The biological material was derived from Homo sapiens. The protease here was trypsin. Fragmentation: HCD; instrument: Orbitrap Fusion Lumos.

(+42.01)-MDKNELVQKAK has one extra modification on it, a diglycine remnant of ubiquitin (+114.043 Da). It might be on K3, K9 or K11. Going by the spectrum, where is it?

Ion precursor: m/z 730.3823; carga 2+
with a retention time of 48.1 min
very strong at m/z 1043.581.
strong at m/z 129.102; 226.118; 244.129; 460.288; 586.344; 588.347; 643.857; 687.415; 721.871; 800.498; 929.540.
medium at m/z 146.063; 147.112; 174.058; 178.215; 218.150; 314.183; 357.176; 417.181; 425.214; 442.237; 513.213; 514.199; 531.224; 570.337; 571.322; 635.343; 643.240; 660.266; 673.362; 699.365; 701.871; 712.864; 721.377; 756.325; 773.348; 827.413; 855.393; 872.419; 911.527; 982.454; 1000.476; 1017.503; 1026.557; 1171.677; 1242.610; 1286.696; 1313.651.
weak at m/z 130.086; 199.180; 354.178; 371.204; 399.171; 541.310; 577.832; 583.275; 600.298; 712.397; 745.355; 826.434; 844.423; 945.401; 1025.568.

y1 at 147.112, y2 at 218.150 and b9 at 1242.610 can be matched with the modification on K9, but not with it on K11. For y5 at 687.415, y6 at 800.498 and y8 at 1043.581, K9 gives a match and placement on K3 gives none. The modification lies on K9, hence (+42.01)-MDKNELVQK(+114.04)AK.

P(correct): 99%
Assigned peaks:
y1 +K: 147.112
y2 +A: 218.150
y3 +K(+114.04): 460.288
y4 +Q: 588.347
y5 +V: 687.415
y6 +L: 800.498
y7 +E: 929.540
y8 +N: 1043.581
y9 +K: 1171.677
y9^2: 586.344
y10 +D: 1286.696
y10^2: 643.857
b1 +(+42.01)-M: 174.058
b3 +DK: 417.181
b4 +N: 531.224
b5 +E: 660.266
b6 +L: 773.348
b7 +V: 872.419
b8 +Q: 1000.476
b9 +K(+114.04): 1242.610
b10 +A: 1313.651
y1-H2O: 129.102
y1-NH3: 130.086
y4-H2O: 570.337
y4-NH3: 571.322
y7-H2O: 911.527
y8-H2O: 1025.568
y8-NH3: 1026.557
y9-NH3^2: 577.832
y10-NH3^2: 635.343
b3-H2O: 399.171
b4-H2O: 513.213
b4-NH3: 514.199
b5-NH3: 643.240
b6-NH3: 756.325
b7-NH3: 855.393
a1: 146.063
a6: 745.355
a7: 844.423
precursor-H2O^2: 721.377
precursor-NH3^2: 721.871
internal-DK: 244.129
internal-K(+114.04)A: 314.183
internal-NEL: 357.176
internal-QK(+114.04): 371.204
internal-QK(+114.04)A: 442.237
internal-VQK(+114.04)A: 541.310